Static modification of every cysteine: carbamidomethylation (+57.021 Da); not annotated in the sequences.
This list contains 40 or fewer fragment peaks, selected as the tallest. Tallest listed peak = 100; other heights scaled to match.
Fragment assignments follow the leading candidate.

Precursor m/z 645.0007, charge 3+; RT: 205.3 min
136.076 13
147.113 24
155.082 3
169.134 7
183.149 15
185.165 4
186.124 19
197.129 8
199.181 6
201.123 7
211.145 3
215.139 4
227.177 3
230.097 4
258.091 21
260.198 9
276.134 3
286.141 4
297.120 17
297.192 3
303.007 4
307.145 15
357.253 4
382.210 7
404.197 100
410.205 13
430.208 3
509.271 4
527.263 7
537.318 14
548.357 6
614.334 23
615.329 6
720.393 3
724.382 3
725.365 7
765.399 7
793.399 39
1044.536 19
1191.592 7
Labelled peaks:
m/z 147.113: y1 +K
m/z 307.145: y2 +C
m/z 404.197: y3 +P
m/z 614.334: y5 +PI
m/z 297.120: b3 +(pyro)-QAN
m/z 410.205: b4 +L
m/z 509.271: b5 +V
m/z 793.399: b7 +HF
m/z 1044.536: b10 +PPG
m/z 1191.592: b11 +F
m/z 765.399: b14++ +QPI
m/z 725.365: y6-NH3
m/z 155.082: a2
m/z 382.210: a4
m/z 183.149: internal PI-CO
m/z 211.145: internal PI
m/z 230.097: internal PC-CO
m/z 258.091: internal PC
m/z 276.134: internal FQ
m/z 430.208: internal PGFQ
m/z 527.263: internal PPGFQ
Possible peptides:
* (pyro)-QANLVHFPPGFQPIPCK	99%
Mods: cyclisation to pyroglutamate on the N-terminus
Molecular formula: C91H133N23O22S
Monoisotopic mass: 1931.9716 Da
Error: +4.5 ppm
Backbone bonds with an ion: 10 of 16
Protein: Signal recognition particle subunit SRP68 (SRP68, Q9UHB9)
Observed mass: 1931.980 Da

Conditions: The material is from Homo sapiens. Experimental condition: material: cell line; strain: CAOV3. Protein cleavage by trypsin. Peptide fragmentation: HCD.